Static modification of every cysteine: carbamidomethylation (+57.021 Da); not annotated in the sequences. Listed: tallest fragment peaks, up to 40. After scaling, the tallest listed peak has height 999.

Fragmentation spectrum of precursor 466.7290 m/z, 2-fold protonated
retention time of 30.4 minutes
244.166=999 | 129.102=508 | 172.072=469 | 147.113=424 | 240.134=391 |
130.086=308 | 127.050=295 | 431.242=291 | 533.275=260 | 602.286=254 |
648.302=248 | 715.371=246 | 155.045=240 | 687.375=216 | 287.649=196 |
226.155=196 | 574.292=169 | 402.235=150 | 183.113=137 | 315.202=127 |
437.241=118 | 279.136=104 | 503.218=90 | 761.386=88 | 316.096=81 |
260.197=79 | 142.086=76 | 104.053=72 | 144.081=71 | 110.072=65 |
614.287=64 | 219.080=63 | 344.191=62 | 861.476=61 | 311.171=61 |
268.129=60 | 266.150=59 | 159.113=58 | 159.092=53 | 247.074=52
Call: GNLDMSAPK, 0.99
Molecular formula: C38H65N11O14S; Calculated mass: 931.4433 Da; Matched intensity: 56%; Backbone bonds with an ion: 7 of 8; Protein: AHNAK nucleoprotein (Ahnak, E9Q616); Position in protein: 1082-1090; Organism: Mus musculus; Measured neutral mass: 931.443 Da
Fragment assignments: imm M (104.053), y1-18 (129.102), y1-17 (130.086), y1 (147.113), b2-17 (155.045), b2 (172.072), internal MS (219.080), y2-18 (226.155), y2 (244.166), internal DM (247.074), b3-17 (268.129), y3 (315.202), y4 (402.235), y5 (533.275), y6 (648.302), y7 (761.386)

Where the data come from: The origin of the sample is Mus musculus. Sample conditions: fraction: SAX fraction pH 11. Proteolytic enzyme: trypsin. Fragment ions were generated by HCD.